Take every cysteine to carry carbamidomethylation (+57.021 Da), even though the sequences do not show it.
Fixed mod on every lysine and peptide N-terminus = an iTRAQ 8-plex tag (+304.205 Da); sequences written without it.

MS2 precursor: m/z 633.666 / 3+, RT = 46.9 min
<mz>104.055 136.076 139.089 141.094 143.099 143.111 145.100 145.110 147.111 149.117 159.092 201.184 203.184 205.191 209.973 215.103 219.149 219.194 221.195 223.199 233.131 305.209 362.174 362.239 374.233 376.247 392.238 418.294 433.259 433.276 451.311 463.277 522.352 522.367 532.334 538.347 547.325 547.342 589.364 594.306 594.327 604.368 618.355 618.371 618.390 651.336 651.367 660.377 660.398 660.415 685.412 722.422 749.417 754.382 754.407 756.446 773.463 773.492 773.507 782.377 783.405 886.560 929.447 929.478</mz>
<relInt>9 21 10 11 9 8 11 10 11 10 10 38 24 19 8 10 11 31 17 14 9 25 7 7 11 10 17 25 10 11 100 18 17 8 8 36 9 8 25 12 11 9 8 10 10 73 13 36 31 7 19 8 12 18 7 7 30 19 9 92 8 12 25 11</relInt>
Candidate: SAMGMFVDAFSK 99%
Mods: only the fixed ones
Monoisotopic mass: 1897.9892 Da
Intensity explained: 38%
Measured neutral mass: 1897.976 Da
Labelled peaks: y1 = 451.311, b5 = 782.377, b4 = 651.336, y2 = 538.347, b6 = 929.447, intact tag = 305.209, y3 = 685.412, b2 = 463.277, y11++ = 754.382, b1 = 392.238, b3 = 594.327, y4 = 756.446

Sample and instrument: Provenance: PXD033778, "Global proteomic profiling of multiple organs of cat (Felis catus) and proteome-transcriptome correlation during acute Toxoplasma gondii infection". organism=Felis catus. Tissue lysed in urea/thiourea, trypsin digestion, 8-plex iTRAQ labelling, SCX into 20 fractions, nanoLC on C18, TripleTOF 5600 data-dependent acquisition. Experimental condition: time: 7 days post-infection. Peptides were generated by digestion with trypsin. Spectra from TripleTOF 5600.